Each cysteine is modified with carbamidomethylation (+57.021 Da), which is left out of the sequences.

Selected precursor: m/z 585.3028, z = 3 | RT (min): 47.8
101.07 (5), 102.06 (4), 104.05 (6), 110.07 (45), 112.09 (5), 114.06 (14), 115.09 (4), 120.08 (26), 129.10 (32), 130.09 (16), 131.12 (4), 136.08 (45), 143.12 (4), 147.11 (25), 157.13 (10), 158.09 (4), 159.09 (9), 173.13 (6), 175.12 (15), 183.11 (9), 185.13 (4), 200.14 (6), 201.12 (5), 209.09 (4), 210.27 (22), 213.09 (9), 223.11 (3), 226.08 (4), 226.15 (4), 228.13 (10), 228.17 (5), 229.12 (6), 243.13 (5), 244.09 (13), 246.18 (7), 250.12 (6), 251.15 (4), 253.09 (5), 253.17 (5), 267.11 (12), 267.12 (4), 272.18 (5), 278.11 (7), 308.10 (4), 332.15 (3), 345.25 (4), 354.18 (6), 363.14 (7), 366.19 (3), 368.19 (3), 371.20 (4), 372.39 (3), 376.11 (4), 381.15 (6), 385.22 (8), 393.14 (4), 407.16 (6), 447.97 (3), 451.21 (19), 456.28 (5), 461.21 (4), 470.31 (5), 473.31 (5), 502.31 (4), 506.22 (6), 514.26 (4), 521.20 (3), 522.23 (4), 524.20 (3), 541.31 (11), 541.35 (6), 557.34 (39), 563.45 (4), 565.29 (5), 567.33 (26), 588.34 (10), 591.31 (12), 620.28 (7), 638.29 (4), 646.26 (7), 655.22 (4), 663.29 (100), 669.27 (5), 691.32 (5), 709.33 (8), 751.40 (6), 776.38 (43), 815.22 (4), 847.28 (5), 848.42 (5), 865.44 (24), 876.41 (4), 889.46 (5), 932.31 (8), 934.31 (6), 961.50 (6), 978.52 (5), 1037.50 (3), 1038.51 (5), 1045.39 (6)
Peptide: RMYPDILNYDQVVK [99%]
Bond coverage: 10 of 13
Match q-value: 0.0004
Protein: Anaerobic ribonucleoside-triphosphate reductase (nrdD, P28903)
Organism: Escherichia coli
Observed mass: 1752.887 Da
Fragment matches: 147.11 [y1], 246.18 [y2], 345.25 [y3], 173.13 [y3^2], 473.31 [y4], 588.34 [y5], 751.40 [y6], 865.44 [y7], 978.52 [y8], 451.21 [b3], 663.29 [b5], 332.15 [b5^2], 776.38 [b6], 889.46 [b7], 129.10 [y1-H2O], 130.09 [y1-NH3], 228.17 [y2-H2O], 456.28 [y4-NH3], 848.42 [y7-NH3], 961.50 [y8-NH3], 646.26 [b5-NH3], 393.14 [int. NYD], 407.16 [int. YDQ], 506.22 [int. LNYD], 521.20 [int. NYDQ], 101.07 [imm(Q)], 104.05 [imm(M)], 112.09 [imm(R-NH3)], 136.08 [imm(Y)]

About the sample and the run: The biological material was derived from Escherichia coli. Experimental condition: strain: K-12 BW25113; material: cell lysate (soluble high molecular weight proteome); treatment: crosslinked with disuccinimidyl suberate; extract: SEC fractions pooled, SCX and hSAX fractionation; fraction: SCX 18, hSAX 10. For digestion, trypsin was used. Data were collected on Q Exactive.